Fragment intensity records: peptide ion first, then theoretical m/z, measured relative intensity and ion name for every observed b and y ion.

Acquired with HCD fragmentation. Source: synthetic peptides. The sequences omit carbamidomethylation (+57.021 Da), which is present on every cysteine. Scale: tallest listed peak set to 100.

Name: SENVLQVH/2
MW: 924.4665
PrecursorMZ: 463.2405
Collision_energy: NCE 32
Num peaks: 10
156.077 100 y1+
217.082 90 b2+
248.648 1 y4++
255.145 77 y2+
331.125 43 b3+
383.204 27 y3+
430.193 8 b4+
496.288 85 y4+
595.356 20 y5+
709.399 39 y6+

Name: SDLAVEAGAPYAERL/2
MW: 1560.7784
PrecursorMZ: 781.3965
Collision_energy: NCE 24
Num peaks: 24
203.066 4 b2+
288.203 8 y2+
316.150 54 b3+
387.187 95 b4+
417.246 6 y3+
486.256 48 b5+
488.283 7 y4+
538.772 1 y10++
588.306 4 y11++
615.298 23 b6+
623.825 2 y12++
651.346 2 y5+
680.367 2 y13++
686.336 21 b7+
715.849 1 b14++
743.357 12 b8+
748.399 100 y6+
814.394 20 b9+
819.436 24 y7+
876.457 91 y8+
947.495 60 y9+
1076.537 86 y10+
1175.605 31 y11+
1246.643 9 y12+

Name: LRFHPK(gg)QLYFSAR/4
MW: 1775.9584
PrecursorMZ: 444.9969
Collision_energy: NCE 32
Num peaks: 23
167.098 1 y3++
175.119 18 y1+
240.632 3 y4++
246.156 10 y2+
270.192 3 b2+
277.664 5 b4++
326.190 2 b5++
333.188 69 y3+
417.261 3 b3+
447.259 6 b6++
480.257 100 y4+
482.266 2 b10+++
503.265 2 y11+++
511.288 20 b7++
554.320 74 b4+
567.830 16 b8++
612.330 1 y9++
643.320 14 y5+
649.362 4 b9++
651.373 2 b5+
756.404 1 y6+
893.510 2 b6+
1021.569 1 b7+

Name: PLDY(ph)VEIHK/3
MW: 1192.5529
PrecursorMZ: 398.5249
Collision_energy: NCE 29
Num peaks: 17
142.589 1 y2++
147.113 23 y1+
199.132 7 y3++
211.144 12 b2+
284.172 60 y2+
326.171 69 b3+
397.256 29 y3+
434.702 6 y6++
492.215 20 y7++
526.298 43 y4+
548.757 18 y8++
569.201 100 b4+
625.367 17 y5+
668.269 20 b5+
797.312 10 b6+
868.396 14 y6+
983.423 22 y7+

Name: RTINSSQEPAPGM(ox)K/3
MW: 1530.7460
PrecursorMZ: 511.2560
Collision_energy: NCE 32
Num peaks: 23
147.113 4 y1+
224.615 7 y4++
243.145 6 b4++
258.156 2 b2+
260.133 2 y5++
286.661 4 b5++
294.148 5 y2+
308.660 31 y6++
330.177 4 b6++
351.170 6 y3+
371.240 13 b3+
448.222 98 y4+
458.728 9 b8++
485.283 29 b4+
519.260 13 y5+
572.315 34 b5+
616.312 100 y6+
659.347 40 b6+
745.355 10 y7+
787.406 49 b7+
873.413 5 y8+
916.448 33 b8+
1084.538 2 b10+

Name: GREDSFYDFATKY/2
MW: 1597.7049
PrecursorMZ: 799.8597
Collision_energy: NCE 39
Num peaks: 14
182.081 2 y1+
214.130 3 b2+
310.176 18 y2+
343.172 5 b3+
411.224 3 y3+
458.199 38 b4+
545.231 10 b5+
692.300 23 b6+
693.298 4 y11++
855.363 8 b7+
970.390 100 b8+
1117.458 11 b9+
1188.496 7 b10+
1289.543 2 b11+